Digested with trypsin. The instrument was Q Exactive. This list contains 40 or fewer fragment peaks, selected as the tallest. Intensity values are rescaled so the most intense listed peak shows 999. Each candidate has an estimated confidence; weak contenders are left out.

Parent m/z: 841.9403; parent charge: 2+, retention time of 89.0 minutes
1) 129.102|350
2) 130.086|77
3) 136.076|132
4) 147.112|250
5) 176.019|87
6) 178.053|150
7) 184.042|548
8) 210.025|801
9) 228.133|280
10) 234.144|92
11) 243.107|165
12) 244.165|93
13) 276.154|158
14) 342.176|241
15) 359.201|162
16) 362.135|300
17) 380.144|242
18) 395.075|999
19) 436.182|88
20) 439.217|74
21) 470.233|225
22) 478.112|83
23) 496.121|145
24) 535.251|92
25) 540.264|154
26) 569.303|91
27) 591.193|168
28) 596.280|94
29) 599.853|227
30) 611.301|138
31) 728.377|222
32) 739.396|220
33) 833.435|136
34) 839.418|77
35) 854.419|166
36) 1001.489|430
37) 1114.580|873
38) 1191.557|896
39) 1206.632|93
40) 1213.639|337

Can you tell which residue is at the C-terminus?
K = lysine.

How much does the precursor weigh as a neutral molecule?
Evaluating 2 × (m/z − 1.00728) gives 1681.866 Da.

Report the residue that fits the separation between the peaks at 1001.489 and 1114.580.
It works out to 113.091, which fits leucine or isoleucine (L/I) (residue mass 113.084).

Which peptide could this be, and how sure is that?
LNNQVLFDKATYEK
Probability correct: 99%

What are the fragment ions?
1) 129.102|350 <y1-H2O>
2) 130.086|77 <y1-NH3>
3) 136.076|132 <imm Y>
4) 147.112|250 <y1>
5) 176.019|87 <none>
6) 178.053|150 <none>
7) 184.042|548 <none>
8) 210.025|801 <none>
9) 228.133|280 <b2>
10) 234.144|92 <none>
11) 243.107|165 <int NQ>
12) 244.165|93 <none>
13) 276.154|158 <y2>
14) 342.176|241 <b3>
15) 359.201|162 <none>
16) 362.135|300 <none>
17) 380.144|242 <none>
18) 395.075|999 <none>
19) 436.182|88 <none>
20) 439.217|74 <y3>
21) 470.233|225 <b4>
22) 478.112|83 <none>
23) 496.121|145 <none>
24) 535.251|92 <none>
25) 540.264|154 <y4>
26) 569.303|91 <b5>
27) 591.193|168 <none>
28) 596.280|94 <none>
29) 599.853|227 <none>
30) 611.301|138 <y5>
31) 728.377|222 <y12++>
32) 739.396|220 <y6>
33) 833.435|136 <none>
34) 839.418|77 <none>
35) 854.419|166 <y7>
36) 1001.489|430 <y8>
37) 1114.580|873 <y9>
38) 1191.557|896 <none>
39) 1206.632|93 <none>
40) 1213.639|337 <y10>